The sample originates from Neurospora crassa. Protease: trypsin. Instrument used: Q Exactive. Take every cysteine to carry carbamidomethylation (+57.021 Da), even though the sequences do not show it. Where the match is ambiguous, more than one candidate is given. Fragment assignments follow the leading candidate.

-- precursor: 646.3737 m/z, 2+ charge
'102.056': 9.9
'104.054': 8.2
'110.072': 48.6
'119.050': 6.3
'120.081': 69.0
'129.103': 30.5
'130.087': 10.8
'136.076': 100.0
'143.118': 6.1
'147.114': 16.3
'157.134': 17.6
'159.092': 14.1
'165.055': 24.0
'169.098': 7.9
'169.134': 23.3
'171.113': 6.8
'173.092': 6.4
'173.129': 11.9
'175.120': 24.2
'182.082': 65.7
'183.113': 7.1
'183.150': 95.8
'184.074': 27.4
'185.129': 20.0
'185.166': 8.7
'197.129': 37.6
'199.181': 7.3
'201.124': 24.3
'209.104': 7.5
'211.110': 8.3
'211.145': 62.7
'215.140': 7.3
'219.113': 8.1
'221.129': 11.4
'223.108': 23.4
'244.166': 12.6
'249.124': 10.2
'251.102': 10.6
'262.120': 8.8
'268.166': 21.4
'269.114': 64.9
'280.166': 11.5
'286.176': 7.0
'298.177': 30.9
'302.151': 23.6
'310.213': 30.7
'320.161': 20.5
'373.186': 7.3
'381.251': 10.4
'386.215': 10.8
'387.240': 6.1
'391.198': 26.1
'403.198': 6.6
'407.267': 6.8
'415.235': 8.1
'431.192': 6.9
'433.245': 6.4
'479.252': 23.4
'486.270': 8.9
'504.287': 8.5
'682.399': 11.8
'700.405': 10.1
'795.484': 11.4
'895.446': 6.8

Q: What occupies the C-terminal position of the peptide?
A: Tyrosine (Y)

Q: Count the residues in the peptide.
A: 12 residues.

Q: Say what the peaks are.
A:
182.08,y1 +Y
269.11,y2 +S
479.25,y4 +PI
185.13,b2 +IA
286.18,b3 +T
433.25,b4 +F
504.29,b5 +A
700.41,b7 +PV
251.10,y2-H2O
268.17,b3-H2O
415.24,b4-H2O
486.27,b5-H2O
682.40,b7-H2O
795.48,b8-H2O
157.13,a2
280.17,internal PIS-H2O
298.18,internal PIS
302.15,internal ATF-H2O
310.21,internal PVL
320.16,internal ATF
381.25,internal APVL
391.20,internal ATFA
407.27,internal PVLP
120.08,immonium F
136.08,immonium Y

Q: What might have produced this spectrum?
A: IATFAPVLPISY (99%)

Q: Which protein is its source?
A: Queuine tRNA-ribosyltransferase accessory subunit 2 (NCU04654, Q1K6G1), residues 208 to 219.

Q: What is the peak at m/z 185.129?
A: The peak at m/z 185.129 belongs to b2, i.e. the first 2 residues (IA), charge 1+.

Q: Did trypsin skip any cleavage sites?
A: Zero missed sites.

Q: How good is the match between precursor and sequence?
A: m/z (calc) = 646.3685; error = +8.1 ppm.